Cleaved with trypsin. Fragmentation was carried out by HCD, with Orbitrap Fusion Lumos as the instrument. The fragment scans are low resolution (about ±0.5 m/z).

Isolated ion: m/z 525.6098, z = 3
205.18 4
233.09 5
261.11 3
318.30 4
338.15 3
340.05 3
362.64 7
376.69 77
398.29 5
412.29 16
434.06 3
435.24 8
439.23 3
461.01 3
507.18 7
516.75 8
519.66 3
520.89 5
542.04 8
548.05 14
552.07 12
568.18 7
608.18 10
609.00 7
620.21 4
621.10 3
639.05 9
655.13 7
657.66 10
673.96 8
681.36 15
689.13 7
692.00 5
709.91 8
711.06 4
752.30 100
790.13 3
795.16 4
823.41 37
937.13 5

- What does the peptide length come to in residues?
  Length: 14 residues.

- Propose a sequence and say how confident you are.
  1) MGHIELAAPISHIW - confident, 99%

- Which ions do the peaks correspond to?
  205.18 = y1, 376.69 = b7(2+), 412.29 = y7(2+) or b8(2+), 439.23 = b4, 568.18 = b5, 620.21 = b12-H2O(2+), 681.36 = b6, 752.30 = y6 or b7, 823.41 = y7

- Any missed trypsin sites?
  Count: 0.

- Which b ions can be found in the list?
  b4, b5, b6 and b7.

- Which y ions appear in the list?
  y1 and y7.

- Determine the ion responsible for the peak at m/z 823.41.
  m/z 823.41 is y7: the last 7 residues (APISHIW), charge 1+.